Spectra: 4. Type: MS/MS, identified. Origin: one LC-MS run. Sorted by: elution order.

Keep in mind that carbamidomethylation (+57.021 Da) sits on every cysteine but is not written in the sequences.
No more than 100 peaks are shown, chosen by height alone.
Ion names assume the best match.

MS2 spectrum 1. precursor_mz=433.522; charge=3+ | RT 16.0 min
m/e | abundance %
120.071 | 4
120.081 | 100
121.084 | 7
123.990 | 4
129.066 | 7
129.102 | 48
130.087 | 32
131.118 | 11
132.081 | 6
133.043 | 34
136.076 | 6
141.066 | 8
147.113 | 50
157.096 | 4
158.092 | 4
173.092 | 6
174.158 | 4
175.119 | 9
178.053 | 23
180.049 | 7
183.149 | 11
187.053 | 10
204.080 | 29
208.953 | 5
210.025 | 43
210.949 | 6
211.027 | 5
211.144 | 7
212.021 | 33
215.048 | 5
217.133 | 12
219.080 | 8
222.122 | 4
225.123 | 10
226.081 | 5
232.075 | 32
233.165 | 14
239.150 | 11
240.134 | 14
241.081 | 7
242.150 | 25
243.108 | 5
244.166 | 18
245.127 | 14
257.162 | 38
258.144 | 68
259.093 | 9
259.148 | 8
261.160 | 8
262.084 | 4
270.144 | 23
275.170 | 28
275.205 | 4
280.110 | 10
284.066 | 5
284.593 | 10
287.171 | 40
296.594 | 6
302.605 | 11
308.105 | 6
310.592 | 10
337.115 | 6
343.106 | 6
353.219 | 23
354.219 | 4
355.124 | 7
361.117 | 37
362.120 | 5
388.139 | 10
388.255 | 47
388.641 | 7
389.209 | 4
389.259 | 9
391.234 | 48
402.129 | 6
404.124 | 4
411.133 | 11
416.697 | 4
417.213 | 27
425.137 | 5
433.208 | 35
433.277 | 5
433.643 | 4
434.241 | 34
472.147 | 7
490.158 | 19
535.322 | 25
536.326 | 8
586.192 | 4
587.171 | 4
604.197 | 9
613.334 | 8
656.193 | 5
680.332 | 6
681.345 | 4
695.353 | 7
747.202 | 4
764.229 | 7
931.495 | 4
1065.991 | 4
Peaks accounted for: 147.113 y1, 275.170 y2, 388.255 y3, 535.322 y4, 695.353 y5, 232.075 b2, 361.117 b3, 490.158 b4, 604.197 b5, 764.229 b6, 129.102 y1-H2O, 130.087 y1-NH3, 257.162 y2-H2O, 258.144 y2-NH3, 343.106 b3-H2O, 472.147 b4-H2O, 586.192 b5-H2O, 587.171 b5-NH3, 747.202 b6-NH3, 133.043 a1, 204.080 a2, 233.165 internal-FI-CO, 241.081 internal-EE-H2O, 242.150 internal-IQ, 259.093 internal-EE, 261.160 internal-FI, 280.110 internal-CF-CO, 308.105 internal-CF, 404.124 internal-ENC, 120.081 immonium F, 121.084 immonium F 13C, 259.148 y2-NH3 13C, 362.120 b3 13C, 389.259 y3 13C, 536.326 y4 13C
Top candidate: CAEENCFIQK
Match probability: 99%
Next best: -

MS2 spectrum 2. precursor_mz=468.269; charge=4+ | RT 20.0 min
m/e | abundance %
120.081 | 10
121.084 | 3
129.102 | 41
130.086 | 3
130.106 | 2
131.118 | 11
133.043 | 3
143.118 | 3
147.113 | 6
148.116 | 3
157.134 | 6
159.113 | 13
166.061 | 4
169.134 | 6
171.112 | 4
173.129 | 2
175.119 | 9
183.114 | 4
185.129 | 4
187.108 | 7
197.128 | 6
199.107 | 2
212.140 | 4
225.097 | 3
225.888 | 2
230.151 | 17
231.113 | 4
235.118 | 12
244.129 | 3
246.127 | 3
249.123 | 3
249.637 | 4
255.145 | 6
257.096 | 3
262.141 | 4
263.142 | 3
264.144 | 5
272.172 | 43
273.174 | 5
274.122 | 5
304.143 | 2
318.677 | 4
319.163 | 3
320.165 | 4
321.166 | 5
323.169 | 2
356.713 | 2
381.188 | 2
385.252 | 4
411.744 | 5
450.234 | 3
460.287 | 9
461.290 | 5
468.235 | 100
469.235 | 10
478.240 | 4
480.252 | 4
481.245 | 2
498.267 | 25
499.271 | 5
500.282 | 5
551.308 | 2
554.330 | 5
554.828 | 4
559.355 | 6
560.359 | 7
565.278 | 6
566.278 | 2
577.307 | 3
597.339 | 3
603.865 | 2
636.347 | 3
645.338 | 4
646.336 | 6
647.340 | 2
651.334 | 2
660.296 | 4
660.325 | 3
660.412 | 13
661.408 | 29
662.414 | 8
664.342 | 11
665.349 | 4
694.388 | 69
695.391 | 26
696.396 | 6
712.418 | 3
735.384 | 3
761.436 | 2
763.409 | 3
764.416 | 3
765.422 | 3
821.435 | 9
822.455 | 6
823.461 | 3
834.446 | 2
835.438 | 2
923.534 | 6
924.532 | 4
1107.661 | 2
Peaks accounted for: 175.119 y1, 272.172 y2, 498.267 y4, 249.637 y4²⁺, 597.339 y5, 694.388 y6, 411.744 y7²⁺, 923.534 y8, 1107.661 y10, 554.330 y10²⁺, 603.865 y11²⁺, 187.108 b2, 565.278 b6, 664.342 b7, 763.409 b8, 834.446 b9, 255.145 y2-NH3, 480.252 y4-H2O, 481.245 y4-NH3, 646.336 b7-H2O, 159.113 a2, 636.347 a7, 244.129 internal-SGV, 381.188 internal-HSGV, 478.240 internal-PHSGV, 577.307 internal-PHSGVV, 273.174 y2 13C, 499.271 y4 13C, 554.828 y10²⁺ 13C, 566.278 b6 13C, 647.340 b7-H2O 13C, 665.349 b7 13C, 695.391 y6 13C, 696.396 y6 13C2, 764.416 b8 13C, 924.532 y8 13C
Top candidate: VSPHSGVVALTKPVPEPR
Match probability: 99%
Next best: -

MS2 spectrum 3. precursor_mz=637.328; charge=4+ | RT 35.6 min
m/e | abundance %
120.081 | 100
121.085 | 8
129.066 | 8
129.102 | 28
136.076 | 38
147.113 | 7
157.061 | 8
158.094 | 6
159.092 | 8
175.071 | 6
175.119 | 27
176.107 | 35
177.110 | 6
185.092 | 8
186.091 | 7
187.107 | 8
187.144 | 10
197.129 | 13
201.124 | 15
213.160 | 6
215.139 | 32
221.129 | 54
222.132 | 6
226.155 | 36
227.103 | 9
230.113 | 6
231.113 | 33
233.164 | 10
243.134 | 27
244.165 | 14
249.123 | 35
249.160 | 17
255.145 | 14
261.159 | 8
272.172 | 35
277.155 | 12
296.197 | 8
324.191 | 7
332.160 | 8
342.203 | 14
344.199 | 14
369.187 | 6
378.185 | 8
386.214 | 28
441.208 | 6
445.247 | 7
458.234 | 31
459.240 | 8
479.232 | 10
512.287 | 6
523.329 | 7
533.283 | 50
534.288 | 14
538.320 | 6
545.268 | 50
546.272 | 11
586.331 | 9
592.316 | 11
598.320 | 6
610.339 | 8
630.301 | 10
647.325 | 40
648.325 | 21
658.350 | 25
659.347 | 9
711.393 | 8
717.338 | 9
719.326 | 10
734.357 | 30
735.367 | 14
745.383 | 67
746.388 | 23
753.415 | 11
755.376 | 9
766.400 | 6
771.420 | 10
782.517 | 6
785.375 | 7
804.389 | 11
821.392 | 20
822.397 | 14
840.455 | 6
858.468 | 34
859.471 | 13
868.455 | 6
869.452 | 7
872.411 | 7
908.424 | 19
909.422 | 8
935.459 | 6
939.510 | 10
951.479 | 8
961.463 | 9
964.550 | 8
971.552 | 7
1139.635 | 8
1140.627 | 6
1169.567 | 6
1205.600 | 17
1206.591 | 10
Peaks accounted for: 175.119 y1, 272.172 y2, 386.214 y3, 533.283 y4, 647.325 y5, 734.357 y6, 821.392 y7, 908.424 y8, 1205.600 y11, 766.400 y14²⁺, 249.123 b2, 158.094 y1-NH3, 255.145 y2-NH3, 369.187 y3-NH3, 630.301 y5-NH3, 717.338 y6-NH3, 231.113 b2-H2O, 378.185 b3-H2O, 479.232 b4-H2O, 592.316 b5-H2O, 755.376 b6-H2O, 868.455 b7-H2O, 221.129 a2, 157.061 internal-SS-H2O, 175.071 internal-SS, 185.092 internal-PS, 187.144 internal-TL-CO, 197.129 internal-TL-H2O, 201.124 internal-SI, 215.139 internal-TL, 226.155 internal-PK, 243.134 internal-LE, 249.160 internal-LY-CO, 277.155 internal-LY, 120.081 immonium F, 136.076 immonium Y, 121.085 immonium F 13C, 222.132 a2 13C, 534.288 y4 13C, 648.325 y5 13C, 822.397 y7 13C, 869.452 b7-H2O 13C, 909.422 y8 13C
Top candidate: FTFTLYLETPKPSISSSNFNPR
Match probability: 99%
Next best: -

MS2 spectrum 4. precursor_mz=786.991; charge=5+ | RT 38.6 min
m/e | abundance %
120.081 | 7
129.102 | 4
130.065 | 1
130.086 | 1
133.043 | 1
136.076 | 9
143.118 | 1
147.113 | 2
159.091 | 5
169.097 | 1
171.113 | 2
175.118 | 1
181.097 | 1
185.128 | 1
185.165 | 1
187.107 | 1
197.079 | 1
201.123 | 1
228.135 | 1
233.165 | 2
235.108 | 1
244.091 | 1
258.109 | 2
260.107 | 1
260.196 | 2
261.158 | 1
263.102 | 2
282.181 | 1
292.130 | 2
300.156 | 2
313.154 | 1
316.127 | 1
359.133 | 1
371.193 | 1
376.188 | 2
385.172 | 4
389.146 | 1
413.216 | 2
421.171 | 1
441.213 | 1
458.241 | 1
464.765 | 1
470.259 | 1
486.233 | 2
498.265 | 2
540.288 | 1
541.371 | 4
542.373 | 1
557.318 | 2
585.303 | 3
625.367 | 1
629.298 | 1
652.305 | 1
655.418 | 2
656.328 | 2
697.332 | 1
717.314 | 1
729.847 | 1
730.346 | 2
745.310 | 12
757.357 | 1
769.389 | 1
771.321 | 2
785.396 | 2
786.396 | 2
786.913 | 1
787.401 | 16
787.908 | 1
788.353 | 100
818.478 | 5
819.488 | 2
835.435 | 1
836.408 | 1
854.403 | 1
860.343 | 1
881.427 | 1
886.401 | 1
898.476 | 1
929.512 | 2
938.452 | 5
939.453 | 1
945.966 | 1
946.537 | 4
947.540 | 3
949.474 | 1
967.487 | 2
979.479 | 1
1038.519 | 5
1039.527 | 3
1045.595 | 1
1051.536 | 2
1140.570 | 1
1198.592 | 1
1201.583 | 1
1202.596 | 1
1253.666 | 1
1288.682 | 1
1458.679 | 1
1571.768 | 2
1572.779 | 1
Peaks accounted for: 147.113 y1, 260.196 y2, 541.371 y5, 655.418 y6, 818.478 y7, 946.537 y8, 1045.595 y9, 1288.682 y12, 652.305 b7, 854.403 b9, 967.487 b10, 1038.519 b11, 1201.583 b12, 1458.679 b14, 729.847 b14²⁺, 1571.768 b15, 129.102 y1-H2O, 130.086 y1-NH3, 929.512 y8-NH3, 949.474 b10-H2O, 656.328 b13-H2O²⁺, 244.091 internal-GDA, 282.181 internal-PAI, 300.156 internal-ADL, 359.133 internal-WGD, 371.193 internal-QEL, 385.172 internal-PTAD, 421.171 internal-YQE, 629.298 internal-PTADLM, 136.076 immonium Y, 159.091 immonium W, 542.373 y5 13C, 730.346 b14²⁺ 13C, 819.488 y7 13C, 947.540 y8 13C, 1039.527 b11 13C, 1202.596 b12 13C, 1572.779 b15 13C
Top candidate: GGASEHITTLAYQELPTADLMQEWGDAVQYNPAIIK
Match probability: 90%
Next best: -

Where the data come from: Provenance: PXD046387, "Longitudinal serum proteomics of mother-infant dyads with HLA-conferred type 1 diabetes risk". Organism: Homo sapiens. Serum diluted in 8 M urea, reduced (DTT), alkylated (IAA), trypsin digested, SepPak desalted; 500 ng on EASY-nLC 1200 with 40 cm C18 column, Q Exactive HF, data-dependent top-15 HCD. enzyme=trypsin. Setup: Q Exactive HF, HCD.